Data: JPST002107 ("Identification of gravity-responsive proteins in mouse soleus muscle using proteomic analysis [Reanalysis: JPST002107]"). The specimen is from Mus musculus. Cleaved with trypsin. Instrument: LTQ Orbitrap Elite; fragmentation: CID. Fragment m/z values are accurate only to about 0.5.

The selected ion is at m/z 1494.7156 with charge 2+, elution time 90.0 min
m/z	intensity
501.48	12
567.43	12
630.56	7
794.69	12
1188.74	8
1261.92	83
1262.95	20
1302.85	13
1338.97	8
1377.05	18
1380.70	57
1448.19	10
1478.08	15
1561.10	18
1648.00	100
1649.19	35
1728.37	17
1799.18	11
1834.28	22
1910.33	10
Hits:
1. NDLQLQVQSEADSLADAEERC[Carbamidomethyl]DQLIK (confidence 0.90)
Precursor mass error: +0.8 ppm
Bond coverage: 7 of 25
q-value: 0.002
Protein: Myosin-1 (Myh1, Q5SX40)
Position in protein: 892-917
Organism: Mus musculus
Measured neutral mass: 2987.417 Da
Residues whose order the peaks leave open: N1-E10, A11-D12, L14-A15, E18-D22, Q23-K26
What each peak is:
y4	501.48
b5-NH3	567.43
b7-NH3	794.69
y10	1261.92
y10 isotope	1262.95
y11	1377.05
y13	1561.10
y14	1648.00
y14 isotope	1649.19
b17	1799.18
y16	1834.28
b18-H2O	1910.33